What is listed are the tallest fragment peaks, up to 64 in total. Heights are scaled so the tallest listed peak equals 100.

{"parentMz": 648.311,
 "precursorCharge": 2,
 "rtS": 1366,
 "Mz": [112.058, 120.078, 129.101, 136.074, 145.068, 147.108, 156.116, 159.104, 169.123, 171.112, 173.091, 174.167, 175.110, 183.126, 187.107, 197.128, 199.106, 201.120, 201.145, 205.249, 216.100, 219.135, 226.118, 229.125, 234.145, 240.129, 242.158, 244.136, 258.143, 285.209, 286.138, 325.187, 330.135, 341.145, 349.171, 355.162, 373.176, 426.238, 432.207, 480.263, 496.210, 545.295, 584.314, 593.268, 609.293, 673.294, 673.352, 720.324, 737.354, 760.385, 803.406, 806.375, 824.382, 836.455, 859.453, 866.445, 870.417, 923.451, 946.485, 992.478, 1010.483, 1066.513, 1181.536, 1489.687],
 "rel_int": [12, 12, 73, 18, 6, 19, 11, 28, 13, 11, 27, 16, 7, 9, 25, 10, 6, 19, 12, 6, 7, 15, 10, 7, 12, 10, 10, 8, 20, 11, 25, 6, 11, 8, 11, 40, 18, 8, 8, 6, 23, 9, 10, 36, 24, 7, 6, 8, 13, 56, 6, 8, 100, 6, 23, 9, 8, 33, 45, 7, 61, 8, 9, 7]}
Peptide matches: {"DGLSVSQLM[Oxidation]DSK": 0.99}
Modifications: oxidation on M9
Formula: C52H90N14O22S
Calculated monoisotopic mass: 1294.6075 Da
Intensity explained: 56%
Observed mass: 1294.607 Da
Assigned peaks:
y1-H2O 129.101
y2 234.145
a3 258.143
b3 286.138
y3 349.171
b4-H2O 355.162
b4 373.176
y4-CH4SO 432.207
y4 496.210
y5-CH4SO 545.295
y5 609.293
y6-CH4SO 673.352
y6-NH3 720.324
y6 737.354
y7-CH4SO 760.385
y7-H2O 806.375
y7 824.382
y8-CH4SO 859.453
y8 923.451
y9-CH4SO 946.485
y9-H2O 992.478
y9 1010.483

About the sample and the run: Proteolysis: trypsin.